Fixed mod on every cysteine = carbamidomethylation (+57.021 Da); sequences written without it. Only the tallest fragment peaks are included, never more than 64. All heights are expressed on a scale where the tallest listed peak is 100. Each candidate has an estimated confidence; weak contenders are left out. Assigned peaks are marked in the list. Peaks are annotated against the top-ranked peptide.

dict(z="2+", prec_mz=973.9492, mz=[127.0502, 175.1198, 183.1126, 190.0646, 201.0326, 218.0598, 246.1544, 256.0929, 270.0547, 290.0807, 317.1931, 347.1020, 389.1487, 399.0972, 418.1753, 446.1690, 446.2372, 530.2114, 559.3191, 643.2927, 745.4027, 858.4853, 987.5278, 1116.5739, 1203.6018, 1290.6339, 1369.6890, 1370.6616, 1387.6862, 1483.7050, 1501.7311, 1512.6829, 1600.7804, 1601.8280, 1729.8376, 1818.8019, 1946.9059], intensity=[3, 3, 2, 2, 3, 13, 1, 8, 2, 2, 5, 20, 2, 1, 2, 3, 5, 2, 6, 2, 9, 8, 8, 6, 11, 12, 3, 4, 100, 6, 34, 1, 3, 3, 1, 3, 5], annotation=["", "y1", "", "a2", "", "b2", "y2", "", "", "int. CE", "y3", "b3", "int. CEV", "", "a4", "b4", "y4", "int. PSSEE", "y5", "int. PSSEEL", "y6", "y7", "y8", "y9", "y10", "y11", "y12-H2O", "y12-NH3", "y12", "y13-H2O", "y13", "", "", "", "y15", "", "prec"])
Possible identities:
- GCEVNPSSEELWLEAAR (secure)
Mods: only the fixed ones
Precursor error: -0.1 ppm
Intensity explained: 90%
Observed mass: 1945.884 Da
Residues whose order the peaks leave open: G1-C2

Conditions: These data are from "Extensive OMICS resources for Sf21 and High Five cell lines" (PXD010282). The study's record names Spodoptera frugiperda and Trichoplusia ni. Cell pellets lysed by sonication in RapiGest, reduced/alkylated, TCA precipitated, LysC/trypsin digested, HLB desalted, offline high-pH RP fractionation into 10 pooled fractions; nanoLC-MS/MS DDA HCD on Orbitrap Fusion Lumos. Conditions of this sample: strain: High Five; material: cells; extract: tryptic peptides, high pH reversed-phase prefractionated; method: MaxQuant Andromeda peak list, HCD FTMS. Digestion of the proteins employed trypsin. Charge deconvolution was applied to those fragments whose charge was readable.